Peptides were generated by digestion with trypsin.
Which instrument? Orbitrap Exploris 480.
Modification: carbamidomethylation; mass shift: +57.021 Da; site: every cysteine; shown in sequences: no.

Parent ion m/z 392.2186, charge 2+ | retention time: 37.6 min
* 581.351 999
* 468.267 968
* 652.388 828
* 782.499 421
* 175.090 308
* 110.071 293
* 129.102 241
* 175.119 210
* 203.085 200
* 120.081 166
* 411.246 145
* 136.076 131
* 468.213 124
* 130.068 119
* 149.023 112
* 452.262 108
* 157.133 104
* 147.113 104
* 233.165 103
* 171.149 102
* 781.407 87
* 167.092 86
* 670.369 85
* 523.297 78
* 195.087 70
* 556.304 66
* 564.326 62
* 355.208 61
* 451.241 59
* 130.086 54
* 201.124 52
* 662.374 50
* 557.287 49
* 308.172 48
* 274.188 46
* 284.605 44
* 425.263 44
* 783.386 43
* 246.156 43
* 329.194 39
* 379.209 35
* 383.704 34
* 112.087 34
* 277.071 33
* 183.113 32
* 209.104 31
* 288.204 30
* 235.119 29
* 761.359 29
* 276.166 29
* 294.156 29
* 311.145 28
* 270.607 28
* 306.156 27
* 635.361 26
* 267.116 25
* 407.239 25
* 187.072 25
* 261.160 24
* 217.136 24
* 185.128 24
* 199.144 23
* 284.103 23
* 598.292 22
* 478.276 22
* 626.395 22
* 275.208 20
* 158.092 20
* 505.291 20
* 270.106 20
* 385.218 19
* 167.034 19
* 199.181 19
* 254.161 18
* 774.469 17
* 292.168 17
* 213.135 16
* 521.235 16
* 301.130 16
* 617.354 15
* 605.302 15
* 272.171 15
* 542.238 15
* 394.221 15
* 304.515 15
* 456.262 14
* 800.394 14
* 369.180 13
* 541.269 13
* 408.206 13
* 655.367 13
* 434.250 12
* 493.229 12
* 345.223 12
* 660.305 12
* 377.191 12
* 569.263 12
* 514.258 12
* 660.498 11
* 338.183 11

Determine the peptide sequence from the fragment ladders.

Neutral mass 782.423 Da (precursor m/z 392.2186, 2+).

Beginning at water plus a proton (19.018), read the y ions from the C-terminus:
y1 175.119: +156.101 = R
y2 274.188: +99.069 = V
y3 411.246: +137.058 = H
y4 468.267: +57.021 = G
y5 581.351: +113.084 = L/I
y6 652.388: +71.037 = A
MH+ minus the last y ion: 131.04 = M

MAIGHVR, calculated mass 782.422 Da, is the peptide that was matched. These steps cannot tell L from I.

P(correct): 99%
Peak identities: 581.351 is y5, 468.267 is y4, 652.388 is y6, 175.090 is a2, 110.071 is immonium H, 175.119 is y1, 203.085 is b2, 411.246 is y3, 157.133 is int. AI-CO, 167.092 is int. GH-CO, 195.087 is int. GH, 564.326 is y5-NH3, 451.241 is y4-NH3, 308.172 is int. IGH, 274.188 is y2, 379.209 is int. AIGH, 383.704 is parent-NH3++, 112.087 is immonium R-NH3, 294.156 is int. GHV, 635.361 is y6-NH3, 407.239 is int. IGHV, 185.128 is int. AI, 158.092 is y1-NH3, 394.221 is y3-NH3